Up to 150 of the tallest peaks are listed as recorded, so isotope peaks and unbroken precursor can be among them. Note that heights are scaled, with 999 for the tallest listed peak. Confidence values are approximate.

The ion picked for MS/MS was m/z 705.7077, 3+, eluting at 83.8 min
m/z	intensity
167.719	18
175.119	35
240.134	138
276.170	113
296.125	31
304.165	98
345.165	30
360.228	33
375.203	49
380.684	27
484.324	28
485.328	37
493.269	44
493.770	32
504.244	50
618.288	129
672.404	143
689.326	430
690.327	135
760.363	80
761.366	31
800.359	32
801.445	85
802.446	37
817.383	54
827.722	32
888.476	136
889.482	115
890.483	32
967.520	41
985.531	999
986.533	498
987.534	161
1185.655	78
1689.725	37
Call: (+57.02)-VFAENAAGLSLPSETSPLVR
Assignment confidence: moderate, 75%
Next best: something else - very weak, 25%
Neutral mass: 2114.101 Da
Explained peaks:
175.119 → y1
276.170 → a2
304.165 → b2
375.203 → b3
484.324 → y4
493.269 → y9++
493.770 → y9++ M+1
504.244 → b4
618.288 → b5
672.404 → y6
689.326 → b6
690.327 → b6 M+1
760.363 → b7
761.366 → b7 M+1
800.359 → b8-NH3
801.445 → y7
802.446 → y7 M+1
817.383 → b8
888.476 → y8
889.482 → y8 M+1
890.483 → y8 M+2
967.520 → y9-H2O
985.531 → y9
986.533 → y9 M+1
987.534 → y9 M+2
1185.655 → y11

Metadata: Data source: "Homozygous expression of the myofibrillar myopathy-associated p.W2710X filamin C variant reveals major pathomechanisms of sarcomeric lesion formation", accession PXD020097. This one is from Mus musculus. Sample conditions: material: soleus muscle fiber sarcoplasm, laser-microdissected; extract: tryptic digest. The peptides come from proteins digested with trypsin. Instrument of acquisition: Q Exactive.